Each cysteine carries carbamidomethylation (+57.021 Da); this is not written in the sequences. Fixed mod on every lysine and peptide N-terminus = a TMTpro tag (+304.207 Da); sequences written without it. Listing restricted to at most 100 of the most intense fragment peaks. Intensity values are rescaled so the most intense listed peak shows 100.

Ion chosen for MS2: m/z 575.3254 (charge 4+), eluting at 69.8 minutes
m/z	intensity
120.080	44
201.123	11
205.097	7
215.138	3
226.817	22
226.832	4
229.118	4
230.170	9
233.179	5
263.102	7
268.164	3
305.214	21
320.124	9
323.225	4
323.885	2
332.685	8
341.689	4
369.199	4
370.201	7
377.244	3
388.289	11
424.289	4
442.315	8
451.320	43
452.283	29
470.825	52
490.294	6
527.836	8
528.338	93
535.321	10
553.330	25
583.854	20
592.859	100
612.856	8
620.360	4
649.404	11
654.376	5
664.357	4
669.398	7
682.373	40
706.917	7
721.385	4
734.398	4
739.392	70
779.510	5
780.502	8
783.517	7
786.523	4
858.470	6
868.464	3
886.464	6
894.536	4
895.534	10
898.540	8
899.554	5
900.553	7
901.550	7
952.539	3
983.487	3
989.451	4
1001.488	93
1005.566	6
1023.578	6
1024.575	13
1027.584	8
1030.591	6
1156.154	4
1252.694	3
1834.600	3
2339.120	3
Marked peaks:
451.320,y1
442.315,y2^2+
470.825,y3^2+
528.338,y4^2+
592.859,y5^2+
649.404,y6^2+
706.917,y7^2+
452.283,b1
553.330,b2
682.373,b3
739.392,b4
886.464,b5
1001.488,b6
583.854,y5-H2O^2+
535.321,b2-H2O
664.357,b3-H2O
721.385,b4-H2O
983.487,b6-H2O
424.289,a1
654.376,a3
858.470,a5
201.123,int(DI-CO)
205.097,int(GF)
229.118,int(DI)
263.102,int(FD)
320.124,int(GFD)
734.398,int(EN[+0.9840]GK)
120.080,imm. F
305.214,intact tag
Putative IDs:
1. FTEGFDIEN[+0.9840]GKK 0.99
Calculated mass: 2297.2725 Da
Precursor error: -0.0 ppm
Share of listed intensity explained: 75%
Backbone bonds with an ion: 11 of 11

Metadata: Proteins were digested with trypsin. What were the spectra measured on? Orbitrap Fusion Lumos.